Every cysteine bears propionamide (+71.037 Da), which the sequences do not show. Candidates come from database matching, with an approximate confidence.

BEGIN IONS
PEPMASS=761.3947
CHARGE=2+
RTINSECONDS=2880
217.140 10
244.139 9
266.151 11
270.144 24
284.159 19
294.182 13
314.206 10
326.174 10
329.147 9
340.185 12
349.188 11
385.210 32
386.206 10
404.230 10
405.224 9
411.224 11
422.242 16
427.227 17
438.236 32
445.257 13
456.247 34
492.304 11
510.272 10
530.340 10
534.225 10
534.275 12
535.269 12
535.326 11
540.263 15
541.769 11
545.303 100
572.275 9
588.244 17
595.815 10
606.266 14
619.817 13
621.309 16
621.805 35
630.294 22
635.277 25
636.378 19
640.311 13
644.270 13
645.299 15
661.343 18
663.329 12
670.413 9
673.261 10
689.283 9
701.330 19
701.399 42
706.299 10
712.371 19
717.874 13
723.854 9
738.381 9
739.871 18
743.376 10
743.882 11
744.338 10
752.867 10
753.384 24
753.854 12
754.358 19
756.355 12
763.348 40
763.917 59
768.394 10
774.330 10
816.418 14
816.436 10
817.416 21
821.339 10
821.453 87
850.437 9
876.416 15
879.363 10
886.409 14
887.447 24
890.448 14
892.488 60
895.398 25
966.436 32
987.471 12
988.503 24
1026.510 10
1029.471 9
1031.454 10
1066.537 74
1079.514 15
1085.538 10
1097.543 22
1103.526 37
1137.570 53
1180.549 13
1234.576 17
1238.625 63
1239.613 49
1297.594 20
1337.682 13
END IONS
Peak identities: 294.18: y2, 422.24: y3, 535.33: y4, 636.38: y5, 821.45: y7, 411.22: y7^2, 892.49: y8, 1066.54: y9, 1137.57: y10, 1238.63: y11, 619.82: y11^2, 1337.68: y12, 717.87: y13^2, 284.16: b3, 385.21: b4, 456.25: b5, 630.29: b6, 701.33: b7, 886.41: b9, 987.47: b10, 404.23: y3-H2O, 266.15: b3-H2O, 438.24: b5-H2O
Shortlist:
1. SPVTACAGQTLQFK | 99%
Chemical formula: C66H108N18O21S
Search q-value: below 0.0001
Taxon: Homo sapiens
Measured neutral mass: 1520.775 Da

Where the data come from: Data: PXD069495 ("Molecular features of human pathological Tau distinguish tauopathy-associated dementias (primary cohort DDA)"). Sample species: Homo sapiens. The peptides come from proteins digested with trypsin. Instrument | timsTOF Pro.